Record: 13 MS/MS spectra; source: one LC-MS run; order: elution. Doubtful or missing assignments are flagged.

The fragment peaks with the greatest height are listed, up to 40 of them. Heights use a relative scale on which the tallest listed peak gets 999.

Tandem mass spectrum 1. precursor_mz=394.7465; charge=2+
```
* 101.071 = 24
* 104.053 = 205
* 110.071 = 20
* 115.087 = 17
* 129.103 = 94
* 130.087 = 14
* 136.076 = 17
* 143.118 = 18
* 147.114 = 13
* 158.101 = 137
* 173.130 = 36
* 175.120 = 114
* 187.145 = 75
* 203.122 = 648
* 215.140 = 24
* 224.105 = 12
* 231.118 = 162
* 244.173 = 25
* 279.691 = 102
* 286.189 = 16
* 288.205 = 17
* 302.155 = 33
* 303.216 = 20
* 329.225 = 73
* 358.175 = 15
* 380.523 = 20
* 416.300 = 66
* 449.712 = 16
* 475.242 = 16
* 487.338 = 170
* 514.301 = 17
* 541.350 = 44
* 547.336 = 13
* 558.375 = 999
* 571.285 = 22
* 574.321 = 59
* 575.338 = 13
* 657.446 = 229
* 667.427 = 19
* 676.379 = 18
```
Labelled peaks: 104.05 imm(M), 175.12 y1, 203.12 a2, 231.12 b2, 244.17 y4(2+), 279.69 y5(2+), 286.19 y2-17, 302.16 b3, 303.22 y2, 329.23 y6(2+), 416.30 y3, 487.34 y4, 541.35 y5-17, 558.38 y5, 657.45 y6
Matches:
  MVAALKR (confidence 99%)
Chemical formula: C34H65N11O8S
Bonds covered: 6 of 6
Neutral mass: 787.478 Da

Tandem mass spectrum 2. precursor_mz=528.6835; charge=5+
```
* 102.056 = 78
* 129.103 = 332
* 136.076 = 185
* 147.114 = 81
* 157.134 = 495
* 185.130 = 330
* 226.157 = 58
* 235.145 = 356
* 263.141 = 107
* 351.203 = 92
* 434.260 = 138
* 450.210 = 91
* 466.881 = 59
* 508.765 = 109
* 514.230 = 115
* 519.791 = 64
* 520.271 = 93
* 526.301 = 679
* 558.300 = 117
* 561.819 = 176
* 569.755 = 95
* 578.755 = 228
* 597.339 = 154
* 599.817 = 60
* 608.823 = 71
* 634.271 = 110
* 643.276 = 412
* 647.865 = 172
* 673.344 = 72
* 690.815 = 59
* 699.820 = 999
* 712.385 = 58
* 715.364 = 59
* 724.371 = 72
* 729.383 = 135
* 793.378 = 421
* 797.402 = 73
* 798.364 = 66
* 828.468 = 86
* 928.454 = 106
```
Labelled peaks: 102.06 imm(E), 129.10 y1-18, 147.11 y1, 351.20 y9(3+), 450.21 b4-18, 508.77 b9(2+), 526.30 y9(2+), 558.30 b10(2+), 561.82 y10(2+), 597.34 y11(2+), 599.82 b11-18(2+), 608.82 b11(2+), 647.87 y12(2+), 673.34 b12(2+), 712.39 y13(2+)
Matches:
  SDKHPKPPEVTETAAPLRPQPSEK (confidence 90%)
Chemical formula: C115H187N33O38
Bonds covered: 8 of 23
Neutral mass: 2638.381 Da

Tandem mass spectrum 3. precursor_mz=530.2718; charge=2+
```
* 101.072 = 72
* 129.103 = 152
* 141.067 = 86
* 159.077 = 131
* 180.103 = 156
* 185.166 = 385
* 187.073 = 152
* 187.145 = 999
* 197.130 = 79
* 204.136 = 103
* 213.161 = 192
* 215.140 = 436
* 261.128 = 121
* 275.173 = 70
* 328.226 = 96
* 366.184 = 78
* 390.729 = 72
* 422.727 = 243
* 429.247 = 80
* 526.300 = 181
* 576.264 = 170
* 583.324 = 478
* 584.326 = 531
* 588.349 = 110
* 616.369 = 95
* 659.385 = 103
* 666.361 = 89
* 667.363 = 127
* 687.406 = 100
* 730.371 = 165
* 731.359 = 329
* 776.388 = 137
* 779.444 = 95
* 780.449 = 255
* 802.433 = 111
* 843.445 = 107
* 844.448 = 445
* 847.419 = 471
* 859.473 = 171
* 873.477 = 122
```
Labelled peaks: 129.10 y1-18, 159.08 a2, 187.07 b2, 616.37 y6, 687.41 y7, 802.43 y8, 873.48 y9
Matches:
  GEADAGLGIEK (confidence 90%)
Chemical formula: C44H74N12O18
Bonds covered: 4 of 10
Neutral mass: 1058.529 Da
Likely interfering peptide: TILM(+15.99)GPPGAGK, charge 2, m/z 529.29; its peaks: 204.14 y2, 215.14 b2, 275.17 y3, 328.23 b3, 429.25 y5, 526.30 y6, 583.32 y7, 843.45 y9

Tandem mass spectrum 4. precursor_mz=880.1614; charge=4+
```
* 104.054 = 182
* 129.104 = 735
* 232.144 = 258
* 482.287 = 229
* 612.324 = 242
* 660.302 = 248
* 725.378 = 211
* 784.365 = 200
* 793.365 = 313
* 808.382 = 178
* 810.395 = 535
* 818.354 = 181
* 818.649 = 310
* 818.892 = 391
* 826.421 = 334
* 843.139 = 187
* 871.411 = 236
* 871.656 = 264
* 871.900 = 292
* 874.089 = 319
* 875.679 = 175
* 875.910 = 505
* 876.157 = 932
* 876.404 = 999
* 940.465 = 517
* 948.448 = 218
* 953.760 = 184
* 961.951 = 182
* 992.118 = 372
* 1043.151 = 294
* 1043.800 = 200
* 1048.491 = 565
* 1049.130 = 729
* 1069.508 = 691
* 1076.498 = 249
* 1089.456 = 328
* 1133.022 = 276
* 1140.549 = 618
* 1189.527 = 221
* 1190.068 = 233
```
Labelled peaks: 104.05 imm(M), 232.14 y2, 482.29 y4, 660.30 b6, 725.38 y6, 793.37 b21(3+), 810.40 y21(3+), 818.35 b14(2+), 818.65 y29(4+), 826.42 y7, 875.91 prec-17(4+), 876.16 prec-17(4+) iso1, 876.40 prec-17(4+) iso2, 940.47 y8, 1048.49 y28(3+), 1069.51 y9, 1089.46 b10, 1140.55 y10
Matches:
  MDKGLDENADQRFDKNADSNLAENTNEHLGR (confidence 90%)
Chemical formula: C142H225N47O56S
Bonds covered: 12 of 30
Neutral mass: 3516.616 Da

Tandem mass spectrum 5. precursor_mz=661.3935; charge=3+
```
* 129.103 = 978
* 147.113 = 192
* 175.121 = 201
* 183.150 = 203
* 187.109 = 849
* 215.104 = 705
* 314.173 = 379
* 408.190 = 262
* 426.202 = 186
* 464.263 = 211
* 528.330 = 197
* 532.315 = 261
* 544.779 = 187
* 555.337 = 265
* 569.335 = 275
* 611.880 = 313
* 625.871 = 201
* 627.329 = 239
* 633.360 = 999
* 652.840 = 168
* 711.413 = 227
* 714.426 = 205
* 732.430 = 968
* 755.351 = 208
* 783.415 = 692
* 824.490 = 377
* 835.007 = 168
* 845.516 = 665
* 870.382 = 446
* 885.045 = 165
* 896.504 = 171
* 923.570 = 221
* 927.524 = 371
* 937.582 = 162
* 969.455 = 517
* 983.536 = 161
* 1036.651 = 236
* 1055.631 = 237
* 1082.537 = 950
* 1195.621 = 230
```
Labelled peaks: 129.10 y1-18, 147.11 y1, 187.11 a2, 215.10 b2, 314.17 b3, 464.26 b8(2+), 528.33 y10(2+), 532.32 y5, 569.34 b10(2+), 625.87 b11(2+), 633.36 y6, 714.43 y7-18, 732.43 y7, 835.01 y15(2+), 845.52 y8, 927.52 b8
Matches:
  DVVLKKEDPLLVTADKAK (confidence 90%)
Chemical formula: C89H156N22O28
Bonds covered: 8 of 17
Neutral mass: 1981.159 Da
Likely interfering peptide: KIIVDTYGGMAR, charge 2, m/z 662.36; its peaks: 175.12 y1, 755.35 y7, 870.38 y8, 969.46 y9, 1082.54 y10, 1195.62 y11

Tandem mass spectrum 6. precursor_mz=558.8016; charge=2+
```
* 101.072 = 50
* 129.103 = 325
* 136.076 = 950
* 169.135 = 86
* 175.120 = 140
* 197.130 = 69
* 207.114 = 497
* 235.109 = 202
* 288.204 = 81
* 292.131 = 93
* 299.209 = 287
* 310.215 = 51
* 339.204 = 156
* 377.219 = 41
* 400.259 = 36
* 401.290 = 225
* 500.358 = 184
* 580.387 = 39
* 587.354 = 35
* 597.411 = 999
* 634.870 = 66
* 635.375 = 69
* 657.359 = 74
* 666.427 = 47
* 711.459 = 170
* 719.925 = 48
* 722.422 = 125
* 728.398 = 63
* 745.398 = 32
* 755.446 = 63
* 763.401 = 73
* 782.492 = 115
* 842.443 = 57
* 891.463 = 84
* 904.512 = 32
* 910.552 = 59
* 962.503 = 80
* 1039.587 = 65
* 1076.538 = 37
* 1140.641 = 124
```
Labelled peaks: 175.12 y1, 587.35 y5
Matches:
  TEEAVLAEVR (confidence 60%)
Neutral mass: 1115.589 Da
Likely interfering peptide: YAGLKTEQANPVILR, charge 3, m/z 558.32; its peaks: 235.11 b2, 288.20 y2, 292.13 b3, 401.29 y3, 500.36 y4, 597.41 y5, 763.40 b7, 782.49 y7, 891.46 b8, 910.55 y8, 1039.59 y9, 1076.54 b10, 1140.64 y10

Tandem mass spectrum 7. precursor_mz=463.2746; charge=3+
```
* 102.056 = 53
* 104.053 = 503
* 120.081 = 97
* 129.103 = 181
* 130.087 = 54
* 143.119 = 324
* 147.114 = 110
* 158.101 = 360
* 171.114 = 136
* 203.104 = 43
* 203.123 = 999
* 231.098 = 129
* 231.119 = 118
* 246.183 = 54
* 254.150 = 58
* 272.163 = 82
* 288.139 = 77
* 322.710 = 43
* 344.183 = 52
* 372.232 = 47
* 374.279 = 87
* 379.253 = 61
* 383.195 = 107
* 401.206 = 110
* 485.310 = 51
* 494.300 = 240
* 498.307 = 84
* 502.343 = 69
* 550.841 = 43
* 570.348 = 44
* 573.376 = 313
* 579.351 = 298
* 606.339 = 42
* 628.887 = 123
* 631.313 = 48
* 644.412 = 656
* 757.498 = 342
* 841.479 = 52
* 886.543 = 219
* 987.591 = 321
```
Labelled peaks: 102.06 imm(E), 104.05 imm(M), 129.10 y1-18, 130.09 y1-17, 143.12 int GI-28, 147.11 y1, 171.11 int GI, 203.10 int TE-28, 203.12 a2, 231.10 int TE, 231.12 b2, 246.18 y2, 254.15 int GIT-18, 272.16 int GIT, 288.14 b3, 322.71 y6(2+), 344.18 int ITE, 374.28 y3, 379.25 y7(2+), 401.21 int GITE, 485.31 y4-17, 494.30 y9(2+), 502.34 y4, 550.84 y10(2+), 570.35 y11-18(2+), 573.38 y5, 579.35 y11(2+), 628.89 y12(2+), 631.31 b6, 644.41 y6, 757.50 y7, 886.54 y8, 987.59 y9
Matches:
  MVGITEIAAQKVK (confidence 99%)
Chemical formula: C61H110N16O18S
Bonds covered: 12 of 12
Neutral mass: 1386.802 Da

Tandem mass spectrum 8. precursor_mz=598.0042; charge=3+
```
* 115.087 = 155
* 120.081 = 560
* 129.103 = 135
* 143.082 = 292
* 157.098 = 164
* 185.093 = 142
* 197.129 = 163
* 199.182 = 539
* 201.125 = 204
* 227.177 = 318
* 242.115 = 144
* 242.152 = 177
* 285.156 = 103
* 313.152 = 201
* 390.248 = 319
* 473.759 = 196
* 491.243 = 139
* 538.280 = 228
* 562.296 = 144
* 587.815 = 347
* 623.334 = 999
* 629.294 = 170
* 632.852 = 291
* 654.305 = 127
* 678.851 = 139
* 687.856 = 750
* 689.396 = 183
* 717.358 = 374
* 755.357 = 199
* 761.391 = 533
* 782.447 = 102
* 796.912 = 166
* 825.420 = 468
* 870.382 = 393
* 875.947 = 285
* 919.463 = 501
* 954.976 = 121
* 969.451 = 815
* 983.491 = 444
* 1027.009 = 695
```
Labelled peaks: 129.10 y1-18, 201.13 a2, 632.85 y12(2+), 689.40 y13(2+), 782.45 y15(2+)
Matches:
  EVSVIGVADAYKGEKVK (confidence 60%)
Neutral mass: 1790.991 Da
Likely interfering peptide: IIVDTYGGMAR, charge 2, m/z 598.31; its peaks: 227.18 b2, 491.24 y5, 654.31 y6, 870.38 y8, 969.45 y9

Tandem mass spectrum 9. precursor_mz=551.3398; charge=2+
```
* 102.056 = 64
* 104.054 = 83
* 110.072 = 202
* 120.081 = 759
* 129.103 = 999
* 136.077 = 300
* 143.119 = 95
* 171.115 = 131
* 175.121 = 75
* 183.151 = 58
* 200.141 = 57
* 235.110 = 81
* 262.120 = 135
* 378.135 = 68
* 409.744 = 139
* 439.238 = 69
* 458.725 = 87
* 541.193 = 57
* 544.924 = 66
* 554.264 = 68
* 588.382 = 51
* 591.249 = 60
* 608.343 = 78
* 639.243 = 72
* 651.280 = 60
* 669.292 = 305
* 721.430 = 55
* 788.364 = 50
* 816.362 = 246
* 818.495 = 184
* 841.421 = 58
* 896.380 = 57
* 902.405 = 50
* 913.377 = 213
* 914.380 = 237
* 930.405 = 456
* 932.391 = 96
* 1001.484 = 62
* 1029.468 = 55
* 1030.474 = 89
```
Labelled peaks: 129.10 y1-18, 136.08 imm(Y), 143.12 a2, 171.12 b2, 409.74 y7(2+), 608.34 y5, 721.43 y6
Matches:
  AVLPLAVQYK (confidence 90%)
Chemical formula: C53H88N12O13
Bonds covered: 4 of 9
Neutral mass: 1100.665 Da

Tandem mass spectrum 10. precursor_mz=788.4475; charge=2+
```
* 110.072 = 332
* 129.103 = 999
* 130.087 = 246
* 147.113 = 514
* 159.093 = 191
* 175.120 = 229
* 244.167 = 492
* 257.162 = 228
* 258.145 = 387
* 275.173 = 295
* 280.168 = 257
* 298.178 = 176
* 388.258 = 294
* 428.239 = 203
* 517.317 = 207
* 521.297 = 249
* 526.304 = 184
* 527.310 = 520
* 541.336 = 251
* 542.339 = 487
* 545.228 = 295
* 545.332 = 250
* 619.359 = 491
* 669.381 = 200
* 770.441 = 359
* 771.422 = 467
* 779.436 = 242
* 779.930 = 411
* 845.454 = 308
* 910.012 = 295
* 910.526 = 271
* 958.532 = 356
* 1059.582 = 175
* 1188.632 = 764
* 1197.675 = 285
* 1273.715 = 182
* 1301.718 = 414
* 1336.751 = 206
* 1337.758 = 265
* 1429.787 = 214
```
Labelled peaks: 129.10 y1-18, 130.09 y1-17, 147.11 y1, 257.16 y2-18, 258.15 y2-17, 275.17 y2, 280.17 int SLP-18, 298.18 int SLP, 388.26 y3, 521.30 b9-18(2+), 619.36 b5, 779.44 prec-18(2+), 779.93 prec-17(2+), 845.45 b7, 958.53 b8, 1059.58 b9, 1188.63 b10, 1273.72 a11, 1301.72 b11, 1429.79 b12
Matches:
  RVYSLPELTEIQK (confidence 99%)
Chemical formula: C71H118N18O22
Bonds covered: 7 of 12
Neutral mass: 1574.880 Da

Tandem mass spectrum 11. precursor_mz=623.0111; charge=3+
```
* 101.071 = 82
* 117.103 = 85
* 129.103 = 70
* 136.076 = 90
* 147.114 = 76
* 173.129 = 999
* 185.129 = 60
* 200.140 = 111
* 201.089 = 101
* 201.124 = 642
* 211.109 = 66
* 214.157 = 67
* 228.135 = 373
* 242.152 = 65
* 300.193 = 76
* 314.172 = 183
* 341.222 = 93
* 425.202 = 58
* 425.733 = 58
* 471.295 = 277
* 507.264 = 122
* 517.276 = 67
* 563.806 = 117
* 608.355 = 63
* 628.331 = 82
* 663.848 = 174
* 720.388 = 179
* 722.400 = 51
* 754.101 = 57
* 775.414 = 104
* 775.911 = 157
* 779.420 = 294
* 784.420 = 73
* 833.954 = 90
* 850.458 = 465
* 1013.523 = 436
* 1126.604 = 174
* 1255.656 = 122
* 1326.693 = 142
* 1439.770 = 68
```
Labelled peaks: 101.07 imm(Q), 129.10 y1-18, 136.08 imm(Y), 147.11 y1, 173.13 a2, 185.13 int LA, 200.14 int VQ-28, 201.09 int AE, 201.12 b2, 214.16 int QL-28, 228.14 int VQ, 242.15 int QL, 300.19 b3, 314.17 int LAE, 341.22 int VQL, 425.73 y9(2+), 471.30 y5, 507.26 y10(2+), 563.81 y11(2+), 608.36 y6, 628.33 y12(2+), 663.85 y13(2+), 720.39 y14(2+), 722.40 y7, 775.41 y15-18(2+), 775.91 y15-17(2+), 779.42 y8, 784.42 y15(2+), 833.95 y16(2+), 850.46 y9, 1013.52 y10, 1126.60 y11, 1255.66 y12, 1326.69 y13, 1439.77 y14
Matches:
  TVVQLAELYAGNHPAGVK (confidence 99%)
Chemical formula: C84H135N23O25
Bonds covered: 13 of 17
Neutral mass: 1866.011 Da

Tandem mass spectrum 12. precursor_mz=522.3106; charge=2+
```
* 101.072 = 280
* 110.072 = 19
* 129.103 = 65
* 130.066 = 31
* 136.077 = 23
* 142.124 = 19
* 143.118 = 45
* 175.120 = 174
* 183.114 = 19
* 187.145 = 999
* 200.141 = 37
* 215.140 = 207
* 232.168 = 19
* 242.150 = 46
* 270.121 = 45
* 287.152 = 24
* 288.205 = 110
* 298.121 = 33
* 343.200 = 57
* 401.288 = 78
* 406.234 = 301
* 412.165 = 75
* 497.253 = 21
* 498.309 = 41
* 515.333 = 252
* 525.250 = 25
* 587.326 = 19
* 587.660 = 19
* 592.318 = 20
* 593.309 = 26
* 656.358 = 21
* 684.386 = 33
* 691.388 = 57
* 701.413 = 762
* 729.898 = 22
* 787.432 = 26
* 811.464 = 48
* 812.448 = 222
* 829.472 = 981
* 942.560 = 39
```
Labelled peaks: 101.07 imm(Q), 175.12 y1, 187.15 a2, 215.14 b2, 242.15 int LQ, 288.21 y2, 343.20 b3, 401.29 y3, 498.31 y4-17, 515.33 y4, 684.39 y5-17, 701.41 y5, 812.45 y6-17, 829.47 y6, 942.56 y7
Matches:
  TLQWNLIR (confidence 90%)
Chemical formula: C48H78N14O12
Bonds covered: 7 of 7
Neutral mass: 1042.607 Da

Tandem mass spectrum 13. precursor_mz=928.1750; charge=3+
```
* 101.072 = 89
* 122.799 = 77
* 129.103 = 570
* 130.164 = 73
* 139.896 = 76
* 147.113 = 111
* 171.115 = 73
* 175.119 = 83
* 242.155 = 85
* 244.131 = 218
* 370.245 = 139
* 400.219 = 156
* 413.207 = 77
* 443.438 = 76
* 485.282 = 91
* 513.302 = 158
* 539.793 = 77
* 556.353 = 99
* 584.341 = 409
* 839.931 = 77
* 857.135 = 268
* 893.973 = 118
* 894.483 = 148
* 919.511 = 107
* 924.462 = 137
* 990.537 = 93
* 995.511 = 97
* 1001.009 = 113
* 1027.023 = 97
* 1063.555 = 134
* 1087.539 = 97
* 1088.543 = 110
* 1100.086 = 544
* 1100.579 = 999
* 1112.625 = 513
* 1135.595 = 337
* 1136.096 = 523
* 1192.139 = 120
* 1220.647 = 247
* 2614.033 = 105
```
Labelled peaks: 101.07 imm(Q), 129.10 y1-18, 147.11 y1, 370.25 int KGLA, 400.22 b4, 413.21 int PLSD, 513.30 b5, 584.34 b6, 893.97 y16(2+), 1100.09 y20(2+), 1100.58 y20(2+) iso1, 1112.63 y10, 1135.60 y21(2+), 1136.10 y21(2+) iso1, 1192.14 y22(2+), 1220.65 y23(2+)
Matches:
  VDKGLAPLSDGVQMMKPIADLDDLLK (confidence 90%)
Chemical formula: C122H208N30O39S2
Bonds covered: 7 of 25
Neutral mass: 2781.503 Da

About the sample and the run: Sample species: Acididesulfobacillus acetoxydans. Cells sonicated, proteins reduced, alkylated, captured by protein aggregation capture, trypsin digested, C8 cleanup; nanoLC EASY-nLC1000 C18 50 min gradient, Orbitrap Exploris 480 DDA, MaxQuant LFQ. Sample details: strain: DSM 29876; material: cells; medium: anoxic basal medium with glycerol and yeast extract; time: mid-exponential phase; treatment: nitrate as electron acceptor (20 mM nitrate). The digestion used trypsin. The spectra come from Orbitrap Exploris 480, and fragmentation was by HCD.